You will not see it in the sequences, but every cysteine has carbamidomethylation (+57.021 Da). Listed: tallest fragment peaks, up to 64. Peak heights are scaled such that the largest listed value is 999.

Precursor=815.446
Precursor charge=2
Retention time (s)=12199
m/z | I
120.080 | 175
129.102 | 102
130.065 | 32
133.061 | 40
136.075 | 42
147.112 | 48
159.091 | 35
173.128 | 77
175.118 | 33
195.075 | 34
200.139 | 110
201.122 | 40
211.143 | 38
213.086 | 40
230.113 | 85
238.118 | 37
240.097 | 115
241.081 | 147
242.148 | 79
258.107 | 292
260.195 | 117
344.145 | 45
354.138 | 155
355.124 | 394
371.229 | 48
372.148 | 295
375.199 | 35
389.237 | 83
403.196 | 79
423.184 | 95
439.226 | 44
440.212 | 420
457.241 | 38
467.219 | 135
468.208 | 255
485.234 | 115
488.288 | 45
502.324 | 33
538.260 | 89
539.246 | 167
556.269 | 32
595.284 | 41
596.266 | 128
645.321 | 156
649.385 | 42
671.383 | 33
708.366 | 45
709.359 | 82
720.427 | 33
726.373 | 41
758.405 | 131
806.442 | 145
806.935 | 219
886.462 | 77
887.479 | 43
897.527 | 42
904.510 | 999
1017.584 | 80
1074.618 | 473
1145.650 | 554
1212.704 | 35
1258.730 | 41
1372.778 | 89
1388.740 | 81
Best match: QENIAGIPSAFLELK (prob. 0.99)
Elemental formula: C74H120N18O23; Share of listed intensity explained: 79%; Protein: Serine/arginine repetitive matrix protein 1 (SRRM1, Q8IYB3); Position in protein: 113-127; Observed mass: 1628.877 Da
Assignments:
- imm. F, 120.08
- y1-H2O, 129.10
- y1, 147.11
- IP internal, 211.14
- a2, 230.11
- b2-H2O, 240.10
- b2-NH3, 241.08
- IAG internal, 242.15
- b2, 258.11
- y2, 260.20
- b3-H2O, 354.14
- b3-NH3, 355.12
- y3-H2O, 371.23
- b3, 372.15
- y3, 389.24
- PSAF internal, 403.20
- a4, 457.24
- b4-H2O, 467.22
- b4-NH3, 468.21
- b4, 485.23
- y4, 502.32
- b5-H2O, 538.26
- b5-NH3, 539.25
- b5, 556.27
- b6-H2O, 595.28
- b6-NH3, 596.27
- PSAFLE internal, 645.32
- y5, 649.39
- b7-H2O, 708.37
- y6, 720.43
- b7, 726.37
- precursor-H2O++, 806.44
- precursor-NH3++, 806.94
- y8-NH3, 887.48
- y8, 904.51
- y9, 1017.58
- y10, 1074.62
- y11, 1145.65
- y12, 1258.73
- y13, 1372.78

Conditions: Organism of origin: Homo sapiens. Frag. method: HCD.